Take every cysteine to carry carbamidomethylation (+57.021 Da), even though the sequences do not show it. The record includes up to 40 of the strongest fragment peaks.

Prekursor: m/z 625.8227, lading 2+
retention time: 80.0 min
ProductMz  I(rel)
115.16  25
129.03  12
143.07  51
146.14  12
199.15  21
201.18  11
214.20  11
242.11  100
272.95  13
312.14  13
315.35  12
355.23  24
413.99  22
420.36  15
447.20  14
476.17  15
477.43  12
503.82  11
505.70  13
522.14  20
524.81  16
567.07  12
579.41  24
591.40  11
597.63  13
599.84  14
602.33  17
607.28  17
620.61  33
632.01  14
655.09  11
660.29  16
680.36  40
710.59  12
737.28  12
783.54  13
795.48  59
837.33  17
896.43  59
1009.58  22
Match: (+43.01)-VVLTDGTFEAR
How sure: probable, 85%
Other contenders: something unlisted (outside chance, 15%)
Monoisotopic mass: 1249.6303 Da
Explained intensity: 49%
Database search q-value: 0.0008
Residues the ladder does not order: F8-R11
Assignments:
115.16 a1
143.07 b1
214.20 a2
242.11 b2
312.14 y5(2+)
355.23 b3
522.14 y4
680.36 y6
795.48 y7
896.43 y8
1009.58 y9

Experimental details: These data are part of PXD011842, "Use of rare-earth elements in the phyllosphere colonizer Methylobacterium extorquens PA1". The specimen is from Methylorubrum extorquens PA1. Sample details: strain: PA1; material: bacterial cells; setting: in planta (Arabidopsis thaliana phyllosphere). Proteins were cut into peptides with trypsin. The fragmentation method was HCD, and the measurements were made on Orbitrap Fusion. Fragment masses are of low resolution, good to about 0.5 m/z.